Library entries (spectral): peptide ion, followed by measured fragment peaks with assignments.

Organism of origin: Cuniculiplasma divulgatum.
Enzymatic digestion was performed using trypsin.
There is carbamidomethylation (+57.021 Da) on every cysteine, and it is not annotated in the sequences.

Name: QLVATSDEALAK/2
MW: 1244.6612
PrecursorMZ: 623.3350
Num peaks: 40
196.141 13
197.125 21
199.177 14
214.151 51 a2
218.148 16 y2
224.136 16 b2-H2O
242.146 27 b2
274.100 17
323.205 12 b3-H2O
324.190 30 b3-NH3
331.231 12 y3
341.215 20 b3
401.175 13
468.101 16
494.751 14
531.310 13 y5
551.269 22
605.822 20
625.337 12
634.335 18
639.343 72
675.830 40
677.315 17
688.329 16
696.665 14
702.783 13
702.820 12
705.828 18
733.376 48 y7
792.915 24
807.327 22
834.423 83 y8
885.411 34
887.430 15 y9-H2O
905.460 138 y9
906.401 25
1005.474 18
1005.536 43
1129.527 15
1245.670 999
Certainty: 99%